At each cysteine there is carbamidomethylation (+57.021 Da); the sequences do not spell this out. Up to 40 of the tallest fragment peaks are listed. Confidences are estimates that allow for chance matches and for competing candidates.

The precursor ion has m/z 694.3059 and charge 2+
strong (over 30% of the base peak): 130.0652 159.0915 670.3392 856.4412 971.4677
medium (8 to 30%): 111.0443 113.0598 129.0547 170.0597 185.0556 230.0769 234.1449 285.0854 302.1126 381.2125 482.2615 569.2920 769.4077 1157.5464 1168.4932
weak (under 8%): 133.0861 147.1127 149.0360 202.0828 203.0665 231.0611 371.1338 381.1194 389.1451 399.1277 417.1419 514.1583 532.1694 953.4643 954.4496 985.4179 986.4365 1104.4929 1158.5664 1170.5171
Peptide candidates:
1) DN(deam)WDSVTSTFSK, probability 0.99
Modified residues: deamidation on N2; Precursor error: +2.4 ppm; Bonds covered: 10 of 11; From protein: Apolipoprotein A-I (APOA1, P02647); Organism: Homo sapiens; Precursor neutral mass: 1386.597 Da; Order not fixed by the main ion series: D1-N2
Peak identities: 147.11 is y1 | 159.09 is imm W | 203.07 is a2 | 231.06 is b2 | 234.14 is y2 | 302.11 is internal N(deam)W | 381.21 is y3 | 389.15 is a3 | 399.13 is b3-H2O | 417.14 is b3 | 482.26 is y4 | 514.16 is b4-H2O | 532.17 is b4 | 569.29 is y5 | 670.34 is y6 | 769.41 is y7 | 856.44 is y8 | 953.46 is y9-H2O | 954.45 is y9-NH3 | 971.47 is y9 | 1157.55 is y10

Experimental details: The sample was taken from Homo sapiens. The sample: material: high density lipoprotein (HDL) particles; clinical group: chronic heart failure, NYHA class IIIb; fraction: SCX salt step 2 mM; method: 2D SCX/RP LC-MS/MS, Q Exactive. MS/MS fragmentation: HCD.